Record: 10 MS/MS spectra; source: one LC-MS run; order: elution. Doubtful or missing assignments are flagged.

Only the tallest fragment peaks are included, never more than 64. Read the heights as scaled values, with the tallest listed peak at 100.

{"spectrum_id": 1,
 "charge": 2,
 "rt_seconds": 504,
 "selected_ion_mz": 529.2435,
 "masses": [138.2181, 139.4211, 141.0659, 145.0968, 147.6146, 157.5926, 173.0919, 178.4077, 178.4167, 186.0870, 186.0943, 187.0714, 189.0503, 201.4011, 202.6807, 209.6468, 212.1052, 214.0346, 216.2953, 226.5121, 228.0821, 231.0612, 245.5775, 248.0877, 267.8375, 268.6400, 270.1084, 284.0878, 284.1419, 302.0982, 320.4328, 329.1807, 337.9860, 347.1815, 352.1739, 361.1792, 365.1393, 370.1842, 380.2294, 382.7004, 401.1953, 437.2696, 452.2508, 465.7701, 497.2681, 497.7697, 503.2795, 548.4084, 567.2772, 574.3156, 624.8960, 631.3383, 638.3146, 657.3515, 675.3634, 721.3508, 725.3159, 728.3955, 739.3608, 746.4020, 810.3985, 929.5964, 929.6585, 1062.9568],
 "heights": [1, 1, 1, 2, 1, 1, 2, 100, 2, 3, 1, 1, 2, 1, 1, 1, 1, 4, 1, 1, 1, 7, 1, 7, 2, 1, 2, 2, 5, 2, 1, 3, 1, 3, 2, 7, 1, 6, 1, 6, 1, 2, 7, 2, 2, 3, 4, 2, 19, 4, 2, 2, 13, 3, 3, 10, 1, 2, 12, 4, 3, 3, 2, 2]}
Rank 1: (+304.21)-M(+15.99)DATAND (prob. 0.98)
PTMs: a TMTpro tag on the N-terminus and oxidation on M1 | Theoretical neutral mass: 1056.4718 Da
Assigned peaks: [(231.0612, "y(2)-NH3"), (248.0877, "y(2)"), (302.0982, "y(3)-NH3"), (452.2508, "b(1)"), (503.2795, "b(2)-CH4SO"), (567.2772, "b(2)"), (574.3156, "b(3)-CH4SO"), (638.3146, "b(3)"), (675.3634, "b(4)-CH4SO"), (721.3508, "b(4)-H2O"), (739.3608, "b(4)"), (746.4020, "b(5)-CH4SO"), (810.3985, "b(5)")]

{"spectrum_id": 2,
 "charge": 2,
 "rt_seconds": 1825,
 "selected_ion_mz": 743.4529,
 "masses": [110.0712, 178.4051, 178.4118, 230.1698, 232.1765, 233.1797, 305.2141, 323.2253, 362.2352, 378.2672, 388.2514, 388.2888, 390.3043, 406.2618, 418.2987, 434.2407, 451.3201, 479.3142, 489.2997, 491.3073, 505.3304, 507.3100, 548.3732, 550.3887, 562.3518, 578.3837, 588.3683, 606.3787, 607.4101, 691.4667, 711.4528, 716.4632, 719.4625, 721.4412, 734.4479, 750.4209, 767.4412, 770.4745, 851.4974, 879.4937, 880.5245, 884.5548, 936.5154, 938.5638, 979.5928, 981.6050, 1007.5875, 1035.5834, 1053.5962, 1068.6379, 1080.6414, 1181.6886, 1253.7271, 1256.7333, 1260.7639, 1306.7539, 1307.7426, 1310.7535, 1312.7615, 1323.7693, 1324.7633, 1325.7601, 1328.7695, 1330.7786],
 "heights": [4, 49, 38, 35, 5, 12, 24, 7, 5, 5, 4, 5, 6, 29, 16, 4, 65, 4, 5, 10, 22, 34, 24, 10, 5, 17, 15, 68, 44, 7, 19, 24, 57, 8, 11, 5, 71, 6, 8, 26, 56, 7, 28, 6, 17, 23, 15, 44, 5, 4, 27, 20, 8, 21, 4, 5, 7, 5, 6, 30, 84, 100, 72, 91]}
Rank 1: (+304.21)-TTVIC(+57.02)GVK(+304.21) (prob. 0.99)
PTMs: a TMTpro tag on the N-terminus, carbamidomethylation on C5 and a TMTpro tag on K8 | Theoretical neutral mass: 1484.8882 Da
Assigned peaks: [(305.2141, "whole tag"), (378.2672, "a(1)"), (406.2618, "b(1)"), (451.3201, "y(1)"), (479.3142, "a(2)"), (489.2997, "b(2)-H2O"), (507.3100, "b(2)"), (550.3887, "y(2)"), (578.3837, "a(3)"), (588.3683, "b(3)-H2O"), (606.3787, "b(3)"), (607.4101, "y(3)"), (691.4667, "a(4)"), (719.4625, "b(4)"), (734.4479, "precursor-H2O²⁺"), (750.4209, "y(4)-NH3"), (767.4412, "y(4)"), (851.4974, "a(5)"), (879.4937, "b(5)"), (880.5245, "y(5)"), (936.5154, "b(6)"), (979.5928, "y(6)"), (1007.5875, "a(7)"), (1035.5834, "b(7)"), (1080.6414, "y(7)")]

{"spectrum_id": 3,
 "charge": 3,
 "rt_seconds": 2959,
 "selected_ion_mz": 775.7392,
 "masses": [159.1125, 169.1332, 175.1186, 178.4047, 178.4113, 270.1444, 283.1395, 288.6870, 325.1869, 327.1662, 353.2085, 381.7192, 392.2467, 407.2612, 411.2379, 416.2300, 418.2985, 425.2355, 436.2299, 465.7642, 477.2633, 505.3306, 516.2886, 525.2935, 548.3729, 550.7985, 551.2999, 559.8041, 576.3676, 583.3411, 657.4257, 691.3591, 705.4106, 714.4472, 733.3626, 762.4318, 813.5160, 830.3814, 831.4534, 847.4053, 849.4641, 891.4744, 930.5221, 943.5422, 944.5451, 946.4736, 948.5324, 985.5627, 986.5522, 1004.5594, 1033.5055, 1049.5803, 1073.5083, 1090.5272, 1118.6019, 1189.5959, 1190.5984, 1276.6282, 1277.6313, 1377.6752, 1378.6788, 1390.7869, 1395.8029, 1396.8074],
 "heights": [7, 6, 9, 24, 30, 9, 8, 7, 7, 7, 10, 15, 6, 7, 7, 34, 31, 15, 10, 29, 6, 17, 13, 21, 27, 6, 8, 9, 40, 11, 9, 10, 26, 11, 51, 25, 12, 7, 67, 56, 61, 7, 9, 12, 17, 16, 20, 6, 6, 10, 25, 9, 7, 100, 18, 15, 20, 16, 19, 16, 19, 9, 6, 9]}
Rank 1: (+304.21)-SLAEGSVTSVGSVNPAENFR (prob. 0.99)
PTMs: a TMTpro tag on the N-terminus | Theoretical neutral mass: 2324.1933 Da
Assigned peaks: [(175.1186, "y(1)"), (283.1395, "y(4)²⁺"), (392.2467, "b(1)"), (436.2299, "y(3)"), (505.3306, "b(2)"), (548.3729, "a(3)"), (576.3676, "b(3)"), (705.4106, "b(4)"), (733.3626, "y(6)"), (762.4318, "b(5)"), (830.3814, "y(7)-NH3"), (831.4534, "b(6)-H2O"), (847.4053, "y(7)"), (849.4641, "b(6)"), (930.5221, "b(7)-H2O"), (946.4736, "y(8)"), (948.5324, "b(7)"), (1033.5055, "y(9)"), (1049.5803, "b(8)"), (1073.5083, "y(10)-NH3"), (1090.5272, "y(10)"), (1118.6019, "b(9)-H2O"), (1189.5959, "y(11)"), (1190.5984, "y(11) isotope"), (1276.6282, "y(12)"), (1277.6313, "y(12) isotope"), (1377.6752, "y(13)"), (1378.6788, "y(13) isotope")]

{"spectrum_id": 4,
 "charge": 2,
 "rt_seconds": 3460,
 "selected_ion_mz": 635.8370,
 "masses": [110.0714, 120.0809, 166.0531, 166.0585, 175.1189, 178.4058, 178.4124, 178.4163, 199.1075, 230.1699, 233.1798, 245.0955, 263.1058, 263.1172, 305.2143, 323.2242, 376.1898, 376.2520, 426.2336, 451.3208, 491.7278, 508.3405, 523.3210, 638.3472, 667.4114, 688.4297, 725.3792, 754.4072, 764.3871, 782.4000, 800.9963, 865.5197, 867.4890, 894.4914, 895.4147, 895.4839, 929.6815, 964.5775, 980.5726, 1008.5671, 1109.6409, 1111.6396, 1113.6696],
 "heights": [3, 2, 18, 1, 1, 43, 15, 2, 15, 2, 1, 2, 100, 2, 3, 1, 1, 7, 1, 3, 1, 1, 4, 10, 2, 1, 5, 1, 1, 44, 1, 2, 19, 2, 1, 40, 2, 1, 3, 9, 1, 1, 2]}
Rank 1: (+304.21)-AFDSGIIPM(+15.99) (prob. 0.99)
PTMs: a TMTpro tag on the N-terminus and oxidation on M9 | Theoretical neutral mass: 1269.6600 Da
Assigned peaks: [(120.0809, "immonium F"), (166.0531, "y(1)"), (199.1075, "y(2)-CH4SO"), (245.0955, "y(2)-H2O"), (263.1058, "y(2)"), (305.2143, "whole tag"), (376.1898, "y(3)"), (376.2520, "b(1)"), (523.3210, "b(2)"), (638.3472, "b(3)"), (725.3792, "b(4)"), (754.4072, "a(5)"), (764.3871, "b(5)-H2O"), (782.4000, "b(5)"), (867.4890, "a(6)"), (895.4147, "y(8)"), (895.4839, "b(6)"), (980.5726, "a(7)"), (1008.5671, "b(7)")]

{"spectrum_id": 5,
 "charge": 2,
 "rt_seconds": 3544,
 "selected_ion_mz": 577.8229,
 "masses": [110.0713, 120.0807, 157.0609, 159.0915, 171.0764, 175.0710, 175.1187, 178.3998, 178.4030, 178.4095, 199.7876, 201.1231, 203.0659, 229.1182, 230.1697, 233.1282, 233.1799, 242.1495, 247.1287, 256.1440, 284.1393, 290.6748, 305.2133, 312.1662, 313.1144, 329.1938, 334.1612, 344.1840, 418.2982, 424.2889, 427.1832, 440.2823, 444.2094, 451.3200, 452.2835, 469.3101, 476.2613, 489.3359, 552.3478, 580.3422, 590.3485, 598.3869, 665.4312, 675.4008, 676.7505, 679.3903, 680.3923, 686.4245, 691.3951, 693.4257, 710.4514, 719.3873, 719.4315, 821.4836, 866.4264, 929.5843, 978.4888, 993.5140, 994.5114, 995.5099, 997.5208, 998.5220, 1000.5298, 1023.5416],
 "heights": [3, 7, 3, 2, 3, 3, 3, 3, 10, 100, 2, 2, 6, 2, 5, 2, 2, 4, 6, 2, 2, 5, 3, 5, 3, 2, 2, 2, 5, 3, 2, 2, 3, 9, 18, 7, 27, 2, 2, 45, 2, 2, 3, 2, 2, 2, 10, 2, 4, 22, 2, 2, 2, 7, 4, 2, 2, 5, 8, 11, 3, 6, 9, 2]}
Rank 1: (+304.21)-FQLQSDL (prob. 0.98)
PTMs: a TMTpro tag on the N-terminus | Theoretical neutral mass: 1153.6304 Da
Assigned peaks: [(120.0807, "immonium F"), (229.1182, "y(2)-H2O"), (247.1287, "y(2)"), (305.2133, "whole tag"), (334.1612, "y(3)"), (424.2889, "a(1)"), (444.2094, "y(4)-H2O"), (452.2835, "b(1)"), (552.3478, "a(2)"), (580.3422, "b(2)"), (665.4312, "a(3)"), (693.4257, "b(3)"), (821.4836, "b(4)"), (1023.5416, "b(6)")]

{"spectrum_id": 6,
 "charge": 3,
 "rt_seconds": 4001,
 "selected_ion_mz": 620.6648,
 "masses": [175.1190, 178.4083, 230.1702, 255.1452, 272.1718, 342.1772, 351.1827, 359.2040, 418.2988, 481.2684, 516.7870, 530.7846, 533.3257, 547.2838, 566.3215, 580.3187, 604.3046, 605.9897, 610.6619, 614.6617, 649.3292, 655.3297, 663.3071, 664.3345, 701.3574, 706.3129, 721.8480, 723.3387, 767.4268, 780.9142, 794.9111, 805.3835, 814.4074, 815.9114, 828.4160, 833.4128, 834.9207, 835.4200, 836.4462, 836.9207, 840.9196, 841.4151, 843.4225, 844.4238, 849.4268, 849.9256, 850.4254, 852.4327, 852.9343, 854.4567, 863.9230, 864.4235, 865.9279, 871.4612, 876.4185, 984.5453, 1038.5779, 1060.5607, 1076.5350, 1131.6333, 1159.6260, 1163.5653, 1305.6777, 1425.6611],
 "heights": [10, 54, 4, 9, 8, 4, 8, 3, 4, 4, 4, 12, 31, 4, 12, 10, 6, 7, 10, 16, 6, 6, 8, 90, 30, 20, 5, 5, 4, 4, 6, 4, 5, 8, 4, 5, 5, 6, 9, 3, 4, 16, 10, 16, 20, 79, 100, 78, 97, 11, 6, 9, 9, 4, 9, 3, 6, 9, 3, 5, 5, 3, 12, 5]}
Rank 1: no confident match

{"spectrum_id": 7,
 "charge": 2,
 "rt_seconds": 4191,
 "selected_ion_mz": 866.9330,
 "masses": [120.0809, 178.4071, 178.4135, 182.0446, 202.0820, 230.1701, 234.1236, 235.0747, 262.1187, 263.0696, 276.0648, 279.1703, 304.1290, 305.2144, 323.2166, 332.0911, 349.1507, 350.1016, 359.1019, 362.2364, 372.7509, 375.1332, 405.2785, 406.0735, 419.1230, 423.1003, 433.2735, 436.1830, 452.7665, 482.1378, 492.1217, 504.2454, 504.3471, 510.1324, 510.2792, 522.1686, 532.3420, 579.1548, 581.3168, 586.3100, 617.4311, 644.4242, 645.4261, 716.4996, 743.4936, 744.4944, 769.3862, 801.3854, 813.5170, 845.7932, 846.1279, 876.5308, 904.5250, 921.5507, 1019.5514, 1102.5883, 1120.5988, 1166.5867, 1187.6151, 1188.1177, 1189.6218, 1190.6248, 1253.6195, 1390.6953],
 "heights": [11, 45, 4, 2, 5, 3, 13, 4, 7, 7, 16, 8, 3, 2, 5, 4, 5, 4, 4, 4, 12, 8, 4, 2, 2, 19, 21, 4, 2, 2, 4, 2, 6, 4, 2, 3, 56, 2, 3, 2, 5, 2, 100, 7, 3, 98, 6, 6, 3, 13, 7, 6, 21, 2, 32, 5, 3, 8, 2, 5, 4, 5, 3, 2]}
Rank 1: (+304.21)-GAVLVC(+57.02)DM(+15.99)SSNFL (prob. 0.99)
PTMs: a TMTpro tag on the N-terminus, carbamidomethylation on C6 and oxidation on M8 | Theoretical neutral mass: 1731.8496 Da
Assigned peaks: [(120.0809, "immonium F"), (202.0820, "int(SN)"), (234.1236, "int(NF-CO)"), (235.0747, "int(M(+15.99)S)"), (262.1187, "int(NF)"), (263.0696, "int(DM(+15.99))"), (276.0648, "int(C(+57.02)D)"), (279.1703, "y(2)"), (305.2144, "whole tag"), (332.0911, "int(DM(+15.99)S-H2O)"), (349.1507, "int(SNF)"), (350.1016, "int(DM(+15.99)S)"), (362.2364, "b(1)"), (375.1332, "int(VC(+57.02)D)"), (405.2785, "a(2)"), (423.1003, "int(C(+57.02)DM(+15.99))"), (433.2735, "b(2)"), (436.1830, "int(SSNF)"), (504.3471, "a(3)"), (510.1324, "int(C(+57.02)DM(+15.99)S)"), (522.1686, "int(VC(+57.02)DM(+15.99))"), (532.3420, "b(3)"), (617.4311, "a(4)"), (645.4261, "b(4)"), (716.4996, "a(5)"), (744.4944, "b(5)"), (876.5308, "a(6)"), (904.5250, "b(6)"), (1019.5514, "b(7)"), (1102.5883, "b(8)-CH4SO"), (1166.5867, "b(8)"), (1189.6218, "b(9)-CH4SO"), (1190.6248, "b(9)-CH4SO isotope"), (1253.6195, "b(9)"), (1390.6953, "b(11)-CH4SO")]

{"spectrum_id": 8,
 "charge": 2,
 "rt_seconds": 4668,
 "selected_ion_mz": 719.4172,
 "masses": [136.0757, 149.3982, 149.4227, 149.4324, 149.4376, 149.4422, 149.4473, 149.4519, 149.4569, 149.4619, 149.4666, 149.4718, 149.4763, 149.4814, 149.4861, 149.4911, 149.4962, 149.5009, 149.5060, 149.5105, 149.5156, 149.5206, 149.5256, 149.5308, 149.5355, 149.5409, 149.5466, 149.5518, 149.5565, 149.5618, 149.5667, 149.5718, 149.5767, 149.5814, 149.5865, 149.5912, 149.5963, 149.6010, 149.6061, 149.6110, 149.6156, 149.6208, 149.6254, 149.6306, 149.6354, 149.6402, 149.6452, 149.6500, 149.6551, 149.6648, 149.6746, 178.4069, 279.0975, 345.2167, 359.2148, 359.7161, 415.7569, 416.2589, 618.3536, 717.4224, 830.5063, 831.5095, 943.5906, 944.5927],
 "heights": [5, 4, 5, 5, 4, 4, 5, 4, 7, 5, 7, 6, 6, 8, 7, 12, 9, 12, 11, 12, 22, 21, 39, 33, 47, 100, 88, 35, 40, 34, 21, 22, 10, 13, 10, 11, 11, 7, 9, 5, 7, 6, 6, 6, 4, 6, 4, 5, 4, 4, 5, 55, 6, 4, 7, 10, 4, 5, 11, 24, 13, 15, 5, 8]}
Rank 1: (+304.21)-GAQGVILVYDV (prob. 0.50)
Assigned peaks: [(136.0757, "immonium Y"), (618.3536, "b(4)"), (717.4224, "b(5)"), (830.5063, "b(6)"), (943.5906, "b(7)")]

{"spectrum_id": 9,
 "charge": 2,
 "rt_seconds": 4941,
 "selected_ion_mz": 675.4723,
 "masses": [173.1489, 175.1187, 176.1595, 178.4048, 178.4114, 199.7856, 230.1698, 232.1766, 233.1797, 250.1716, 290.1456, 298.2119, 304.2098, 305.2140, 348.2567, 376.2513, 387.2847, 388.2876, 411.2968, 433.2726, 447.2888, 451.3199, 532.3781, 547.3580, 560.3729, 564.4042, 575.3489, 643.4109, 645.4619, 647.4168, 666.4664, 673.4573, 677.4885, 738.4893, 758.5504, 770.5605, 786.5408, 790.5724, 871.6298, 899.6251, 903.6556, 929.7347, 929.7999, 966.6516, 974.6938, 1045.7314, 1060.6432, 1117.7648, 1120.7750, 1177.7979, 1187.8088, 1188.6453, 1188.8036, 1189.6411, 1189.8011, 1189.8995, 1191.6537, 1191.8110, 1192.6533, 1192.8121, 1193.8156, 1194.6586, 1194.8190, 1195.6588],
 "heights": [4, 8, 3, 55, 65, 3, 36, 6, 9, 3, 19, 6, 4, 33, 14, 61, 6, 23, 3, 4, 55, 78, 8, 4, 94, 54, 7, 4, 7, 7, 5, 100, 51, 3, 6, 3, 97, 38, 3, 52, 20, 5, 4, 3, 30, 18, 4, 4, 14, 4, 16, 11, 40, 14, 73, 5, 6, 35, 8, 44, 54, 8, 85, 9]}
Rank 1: (+304.21)-AALLLLK(+304.21) (prob. 0.99)
PTMs: a TMTpro tag on the N-terminus and a TMTpro tag on K7 | Theoretical neutral mass: 1348.9303 Da
Assigned peaks: [(298.2119, "int(ALL)"), (305.2140, "whole tag"), (348.2567, "a(1)"), (376.2513, "b(1)"), (411.2968, "int(ALLL)"), (447.2888, "b(2)"), (451.3199, "y(1)"), (532.3781, "a(3)"), (560.3729, "b(3)"), (564.4042, "y(2)"), (645.4619, "a(4)"), (666.4664, "precursor-H2O²⁺"), (673.4573, "b(4)"), (677.4885, "y(3)"), (758.5504, "a(5)"), (786.5408, "b(5)"), (790.5724, "y(4)"), (871.6298, "a(6)"), (899.6251, "b(6)"), (903.6556, "y(5)"), (974.6938, "y(6)")]

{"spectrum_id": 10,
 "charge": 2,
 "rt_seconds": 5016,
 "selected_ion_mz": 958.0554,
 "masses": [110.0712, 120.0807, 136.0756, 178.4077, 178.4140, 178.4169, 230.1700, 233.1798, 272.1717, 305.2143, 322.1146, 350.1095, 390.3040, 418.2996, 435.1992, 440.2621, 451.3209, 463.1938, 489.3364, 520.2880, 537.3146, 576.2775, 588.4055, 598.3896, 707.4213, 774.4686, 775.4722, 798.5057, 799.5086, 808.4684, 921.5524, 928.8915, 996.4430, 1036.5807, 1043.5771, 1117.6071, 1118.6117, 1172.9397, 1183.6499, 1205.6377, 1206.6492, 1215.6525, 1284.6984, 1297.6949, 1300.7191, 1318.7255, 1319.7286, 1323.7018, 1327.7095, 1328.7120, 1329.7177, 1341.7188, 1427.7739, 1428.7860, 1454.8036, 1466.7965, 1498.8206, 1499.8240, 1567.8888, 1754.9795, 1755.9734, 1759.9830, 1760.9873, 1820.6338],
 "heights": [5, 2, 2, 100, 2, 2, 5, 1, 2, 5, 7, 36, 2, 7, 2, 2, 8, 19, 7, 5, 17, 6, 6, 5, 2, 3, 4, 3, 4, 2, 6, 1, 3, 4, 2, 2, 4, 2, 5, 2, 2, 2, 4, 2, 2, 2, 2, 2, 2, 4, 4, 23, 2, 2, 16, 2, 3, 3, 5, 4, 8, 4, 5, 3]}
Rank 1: (+304.21)-LAVGEVEDSIFK(+304.21) (prob. 0.85)
PTMs: a TMTpro tag on the N-terminus and a TMTpro tag on K12 | Theoretical neutral mass: 1914.0959 Da
Assigned peaks: [(120.0807, "immonium F"), (305.2143, "whole tag"), (390.3040, "a(1)"), (418.2996, "b(1)"), (451.3209, "y(1)"), (489.3364, "b(2)"), (588.4055, "b(3)"), (598.3896, "y(2)"), (774.4686, "b(5)"), (798.5057, "y(4)"), (1117.6071, "b(8)"), (1327.7095, "y(9)")]

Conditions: The sample derives from Homo sapiens. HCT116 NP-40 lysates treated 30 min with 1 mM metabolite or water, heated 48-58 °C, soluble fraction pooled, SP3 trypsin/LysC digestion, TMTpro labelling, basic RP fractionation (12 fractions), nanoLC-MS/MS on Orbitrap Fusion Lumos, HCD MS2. Sample conditions: strain: HCT116; material: cell lysate; extract: soluble fraction after 48-58 °C heat gradient; multiplexed treatments: water control, O-acetyl-ADP-ribose, ADP-ribose, nicotinamide, NAD, AMP (1 mM each). Peptides were generated by digestion with trypsin. Recorded with HCD fragmentation (instrument: Orbitrap Fusion Lumos).